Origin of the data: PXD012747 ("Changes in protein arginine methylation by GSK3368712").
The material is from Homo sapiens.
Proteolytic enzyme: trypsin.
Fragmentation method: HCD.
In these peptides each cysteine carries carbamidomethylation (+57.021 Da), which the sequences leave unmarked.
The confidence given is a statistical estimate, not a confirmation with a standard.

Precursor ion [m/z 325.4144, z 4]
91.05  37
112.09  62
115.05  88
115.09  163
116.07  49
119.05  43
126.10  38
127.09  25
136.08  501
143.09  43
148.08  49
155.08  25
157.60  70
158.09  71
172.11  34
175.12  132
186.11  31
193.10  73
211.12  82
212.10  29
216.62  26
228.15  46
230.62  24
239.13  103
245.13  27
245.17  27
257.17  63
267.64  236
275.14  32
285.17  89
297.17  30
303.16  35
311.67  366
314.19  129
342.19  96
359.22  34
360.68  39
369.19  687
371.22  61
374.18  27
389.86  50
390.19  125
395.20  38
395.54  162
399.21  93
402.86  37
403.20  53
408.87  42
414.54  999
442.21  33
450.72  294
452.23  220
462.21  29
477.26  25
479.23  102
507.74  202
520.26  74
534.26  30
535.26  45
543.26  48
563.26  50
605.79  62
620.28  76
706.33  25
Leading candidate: GGR(me)GGYDR(me)GGYR, very likely, 85%
Modifications: methylation on R3 and methylation on R8 | Chemical formula: C54H83N21O17 | Theoretical neutral mass: 1297.6276 Da | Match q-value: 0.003 | Protein match: RNA-binding protein FUS (FUS, P35637) | Position in protein: 474-485 | Observed mass: 1297.628 Da
Assigned peaks:
91.05  37 none
112.09  62 immonium R-NH3
115.05  88 b2
115.09  163 none
116.07  49 none
119.05  43 none
126.10  38 none
127.09  25 none
136.08  501 immonium Y
143.09  43 b3++
148.08  49 none
155.08  25 none
157.60  70 none
158.09  71 y1-NH3
172.11  34 none
175.12  132 y1
186.11  31 none
193.10  73 none
211.12  82 none
212.10  29 none
216.62  26 none
228.15  46 int. GR(me)
230.62  24 none
239.13  103 none
245.13  27 none
245.17  27 none
257.17  63 a3
267.64  236 none
275.14  32 none
285.17  89 b3
297.17  30 none
303.16  35 y5-NH3++
311.67  366 y5++
314.19  129 a4
342.19  96 b4
359.22  34 none
360.68  39 y6-NH3++
369.19  687 y6++
371.22  61 a5
374.18  27 none
389.86  50 none
390.19  125 none
395.20  38 y3
395.54  162 y10+++
399.21  93 b5
402.86  37 none
403.20  53 none
408.87  42 none
414.54  999 y11+++
442.21  33 y7-NH3++
450.72  294 y7++
452.23  220 y4
462.21  29 none
477.26  25 none
479.23  102 y8++
507.74  202 y9++
520.26  74 none
534.26  30 none
535.26  45 none
543.26  48 none
563.26  50 none
605.79  62 none
620.28  76 none
706.33  25 none